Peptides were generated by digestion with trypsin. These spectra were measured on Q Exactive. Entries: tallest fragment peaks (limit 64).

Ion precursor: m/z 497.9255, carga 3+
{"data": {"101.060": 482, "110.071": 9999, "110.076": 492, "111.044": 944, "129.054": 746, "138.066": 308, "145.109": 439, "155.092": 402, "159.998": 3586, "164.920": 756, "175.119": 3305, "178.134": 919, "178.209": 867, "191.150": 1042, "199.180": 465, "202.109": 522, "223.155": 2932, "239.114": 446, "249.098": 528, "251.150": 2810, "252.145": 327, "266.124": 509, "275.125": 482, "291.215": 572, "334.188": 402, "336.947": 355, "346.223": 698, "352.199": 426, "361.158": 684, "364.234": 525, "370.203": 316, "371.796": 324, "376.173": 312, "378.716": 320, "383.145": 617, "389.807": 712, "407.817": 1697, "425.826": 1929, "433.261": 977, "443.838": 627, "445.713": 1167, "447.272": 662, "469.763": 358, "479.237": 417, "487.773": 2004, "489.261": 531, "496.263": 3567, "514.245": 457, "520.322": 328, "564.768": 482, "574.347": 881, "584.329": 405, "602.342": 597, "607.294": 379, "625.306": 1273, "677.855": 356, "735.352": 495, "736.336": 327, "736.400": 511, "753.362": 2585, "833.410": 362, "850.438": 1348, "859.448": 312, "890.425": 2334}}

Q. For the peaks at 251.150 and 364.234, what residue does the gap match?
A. Gap: 113.084 | Match: leucine or isoleucine (L/I) | Residue mass: 113.084

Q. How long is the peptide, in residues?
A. The peptide is 12 residues long.

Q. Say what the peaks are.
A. 175.119 is y1 +R; 496.263 is y4 +PSH; 625.306 is y5 +E; 753.362 is y6 +Q; 890.425 is y7 +H; 445.713 is y7^2; 514.245 is y8^2 +H; 564.768 is y9^2 +T; 677.855 is y11^2 +LI; 251.150 is b2 +HL; 364.234 is b3 +I; 602.342 is b5 +TH; 370.203 is b6^2 +H; 479.237 is y4-17; 607.294 is y5-18; 735.352 is y6-18; 736.336 is y6-17; 346.223 is b3-18; 447.272 is b4-18; 584.329 is b5-18; 850.438 is b7-17; 223.155 is a2; 574.347 is a5; 239.114 is int TH; 266.124 is int HQ; 275.125 is int HH; 334.188 is int ITH-18; 352.199 is int ITH; 376.173 is int THH; 110.071 is H immonium

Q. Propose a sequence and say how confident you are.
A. HLITHHQEPSHR, confident

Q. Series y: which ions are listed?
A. y1, y4, y5, y6, y7, y8, y9 and y11.